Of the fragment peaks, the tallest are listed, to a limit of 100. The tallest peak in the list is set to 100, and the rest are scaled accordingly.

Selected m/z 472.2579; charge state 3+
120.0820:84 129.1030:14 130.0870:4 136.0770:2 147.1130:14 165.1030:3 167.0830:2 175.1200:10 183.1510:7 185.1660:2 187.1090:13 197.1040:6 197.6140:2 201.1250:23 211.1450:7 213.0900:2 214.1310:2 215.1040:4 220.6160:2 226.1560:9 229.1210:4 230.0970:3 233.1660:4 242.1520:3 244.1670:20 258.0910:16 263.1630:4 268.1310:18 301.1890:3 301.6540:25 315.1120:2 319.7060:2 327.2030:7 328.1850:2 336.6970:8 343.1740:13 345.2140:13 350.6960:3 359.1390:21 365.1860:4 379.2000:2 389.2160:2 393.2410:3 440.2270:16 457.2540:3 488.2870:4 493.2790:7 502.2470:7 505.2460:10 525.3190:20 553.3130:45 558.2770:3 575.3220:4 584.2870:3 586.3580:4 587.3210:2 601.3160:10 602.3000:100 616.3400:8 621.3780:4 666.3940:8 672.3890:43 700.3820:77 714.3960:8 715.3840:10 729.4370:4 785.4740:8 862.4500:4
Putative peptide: GREPLFLPC[+57.0215]TPK (near certain)
Mods: carbamidomethylation on C9
Precursor error: +5.7 ppm
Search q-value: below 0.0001
Neutral mass: 1413.752 Da
Stretches of unproven order: G1-R2
Explained peaks: 120.0820 [imm F] | 129.1030 [y1-H2O] | 130.0870 [y1-NH3] | 147.1130 [y1] | 183.1510 [int(PL-CO)] | 197.1040 [b2-NH3] | 211.1450 [int(PL)] | 214.1310 [b2] | 220.6160 [b4 2+] | 226.1560 [y2-H2O] | 230.0970 [int(PC[+57.0215]-CO)] | 244.1670 [y2] | 258.0910 [int(PC[+57.0215])] | 301.6540 [y5 2+] | 327.2030 [y3-H2O] | 328.1850 [y3-NH3] | 343.1740 [b3] | 345.2140 [y3] | 350.6960 [b6 2+] | 359.1390 [int(PC[+57.0215]T)] | 440.2270 [b4] | 505.2460 [y4] | 525.3190 [a5] | 553.3130 [b5] | 584.2870 [y5-H2O] | 601.3160 [y10 2+] | 602.3000 [y5] | 672.3890 [a6] | 700.3820 [b6] | 715.3840 [y6] | 862.4500 [y7]

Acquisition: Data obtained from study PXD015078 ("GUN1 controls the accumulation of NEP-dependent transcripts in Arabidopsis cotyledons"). The sample comes from Arabidopsis thaliana. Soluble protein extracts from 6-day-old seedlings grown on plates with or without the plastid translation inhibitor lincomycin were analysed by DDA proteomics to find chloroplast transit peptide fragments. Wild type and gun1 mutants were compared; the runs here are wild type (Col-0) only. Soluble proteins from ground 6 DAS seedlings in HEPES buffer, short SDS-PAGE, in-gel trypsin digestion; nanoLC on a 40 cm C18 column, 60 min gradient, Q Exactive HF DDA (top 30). The sample: strain: Col-0; genotype: wild type; material: seedlings (cotyledons); treatment: lincomycin; time: 6 days after sowing; extract: soluble protein fraction. Cleaved with trypsin.